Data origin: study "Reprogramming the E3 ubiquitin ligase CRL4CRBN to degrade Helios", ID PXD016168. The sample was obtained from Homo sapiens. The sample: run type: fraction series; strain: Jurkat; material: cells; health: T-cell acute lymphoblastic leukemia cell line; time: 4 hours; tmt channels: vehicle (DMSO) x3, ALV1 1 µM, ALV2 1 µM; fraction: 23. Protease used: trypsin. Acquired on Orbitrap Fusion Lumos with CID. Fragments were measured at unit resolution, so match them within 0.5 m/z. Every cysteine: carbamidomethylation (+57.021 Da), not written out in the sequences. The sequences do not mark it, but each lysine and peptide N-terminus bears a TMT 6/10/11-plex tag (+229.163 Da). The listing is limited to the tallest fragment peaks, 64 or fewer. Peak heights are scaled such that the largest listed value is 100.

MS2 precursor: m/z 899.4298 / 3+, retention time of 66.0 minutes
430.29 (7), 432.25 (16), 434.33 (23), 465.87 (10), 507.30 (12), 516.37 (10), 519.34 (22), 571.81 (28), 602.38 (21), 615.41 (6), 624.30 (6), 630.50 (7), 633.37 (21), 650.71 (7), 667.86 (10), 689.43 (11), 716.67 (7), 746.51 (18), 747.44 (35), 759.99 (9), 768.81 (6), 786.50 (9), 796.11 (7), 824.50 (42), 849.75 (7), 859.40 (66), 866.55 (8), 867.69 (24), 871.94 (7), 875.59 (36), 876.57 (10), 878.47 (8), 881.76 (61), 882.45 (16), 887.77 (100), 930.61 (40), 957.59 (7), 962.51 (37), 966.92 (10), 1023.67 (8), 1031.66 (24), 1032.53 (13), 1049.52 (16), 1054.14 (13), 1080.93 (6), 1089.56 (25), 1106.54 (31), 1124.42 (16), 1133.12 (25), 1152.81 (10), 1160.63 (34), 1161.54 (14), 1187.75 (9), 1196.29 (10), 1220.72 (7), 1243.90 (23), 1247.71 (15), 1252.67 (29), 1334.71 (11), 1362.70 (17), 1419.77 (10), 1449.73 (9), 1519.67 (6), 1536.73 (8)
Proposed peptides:
- GFPASGLATESDGGNGSSQNNSGSIR: near certain, 99%
Modified residues: only the fixed ones; Theoretical neutral mass: 2695.2637 Da; Precursor error: +1.4 ppm; Share of listed intensity explained: 65%; Backbone bonds with an ion: 20 of 25; Protein match: Activating molecule in BECN1-regulated autophagy protein 1 (AMBRA1, Q9C0C7)
Marked peaks:
430.29 b7(2+)
432.25 y4
434.33 b2
465.87 b8(2+)
516.37 b9(2+) or y10-H2O(2+)
519.34 y5
602.38 b4
615.41 y6-H2O
630.50 y13-H2O(2+)
633.37 y6
667.86 y14(2+)
689.43 b5
746.51 b6
747.44 y7
759.99 y16-H2O(2+)
768.81 y16(2+)
796.11 b15(2+)
824.50 b16(2+)
859.40 b7 or b17-H2O(2+)
875.59 y8
876.57 y8+i
930.61 b8
962.51 y9
1023.67 b20-H2O(2+)
1031.66 b9
1049.52 y10
1089.56 b21(2+) or y11-NH3
1106.54 y11
1133.12 b22(2+)
1152.81 b23-H2O(2+)
1160.63 b10
1196.29 b24-H2O(2+)
1220.72 y12
1247.71 b11
1252.67 b25-H2O(2+)
1334.71 y14 or a12
1362.70 b12
1419.77 b13
1449.73 y15
1519.67 y16-NH3
1536.73 y16